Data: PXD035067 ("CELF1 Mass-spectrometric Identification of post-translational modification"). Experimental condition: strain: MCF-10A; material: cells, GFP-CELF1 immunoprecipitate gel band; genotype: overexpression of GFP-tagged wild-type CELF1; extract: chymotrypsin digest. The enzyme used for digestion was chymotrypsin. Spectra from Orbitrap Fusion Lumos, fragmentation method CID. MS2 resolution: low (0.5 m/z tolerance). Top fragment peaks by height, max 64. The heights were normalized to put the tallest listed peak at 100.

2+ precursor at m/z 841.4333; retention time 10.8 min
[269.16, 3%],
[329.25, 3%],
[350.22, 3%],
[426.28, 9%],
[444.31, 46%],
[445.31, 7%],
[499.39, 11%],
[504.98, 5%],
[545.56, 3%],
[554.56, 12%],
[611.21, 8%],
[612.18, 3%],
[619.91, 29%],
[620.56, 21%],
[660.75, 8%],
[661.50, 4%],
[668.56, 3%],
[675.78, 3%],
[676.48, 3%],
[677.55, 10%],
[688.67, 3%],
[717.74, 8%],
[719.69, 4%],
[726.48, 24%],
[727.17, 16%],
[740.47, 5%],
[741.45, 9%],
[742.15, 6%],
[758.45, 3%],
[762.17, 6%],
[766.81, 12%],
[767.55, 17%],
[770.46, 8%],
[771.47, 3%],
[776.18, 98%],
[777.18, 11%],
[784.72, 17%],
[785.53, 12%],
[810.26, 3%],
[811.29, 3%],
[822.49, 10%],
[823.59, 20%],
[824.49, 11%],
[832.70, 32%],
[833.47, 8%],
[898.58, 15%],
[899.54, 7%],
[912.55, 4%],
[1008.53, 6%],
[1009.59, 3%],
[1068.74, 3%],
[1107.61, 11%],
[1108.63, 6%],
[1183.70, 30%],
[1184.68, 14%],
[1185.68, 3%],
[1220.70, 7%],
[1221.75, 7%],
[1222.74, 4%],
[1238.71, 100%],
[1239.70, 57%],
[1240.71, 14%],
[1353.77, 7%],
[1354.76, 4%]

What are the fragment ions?
y4 at 499.39 | y6 +RD at 770.46 | y7 +K at 898.58 | y10 +PNE at 1238.71 | y10 2+ at 619.91 | y11 +D at 1353.77 | y11 2+ at 677.55 | y12 2+ +K at 741.45 | b3 +LSK at 329.25 | b4 +D at 444.31 | b8 at 912.55 | b9 +R at 1068.74 | b10 +D at 1183.70 | b12 2+ +HM at 726.48 | y10-H2O at 1220.70 | b4-H2O at 426.28 | b13 2+ or y13-H2O 2+ at 776.18 | prec-H2O 2+ at 832.70 | b4 M+1 at 445.31 | y6 M+1 at 771.47 | y7 M+1 at 899.54 | b10 M+1 at 1184.68 | y10 M+1 at 1239.70 | y11 M+1 at 1354.76

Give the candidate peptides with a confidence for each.
* LSKDPNEKRDHMVL: 99%

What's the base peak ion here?
Assignment for m/z 1238.71: y10, i.e. the last 10 residues (PNEKRDHMVL), charge 1+.

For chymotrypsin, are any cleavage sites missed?
1 missed: after L1.

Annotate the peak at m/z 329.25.
Assignment for m/z 329.25: b3, i.e. the first 3 residues (LSK), charge 1+.

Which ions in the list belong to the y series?
y4, y6, y7, y10, y11 and y12.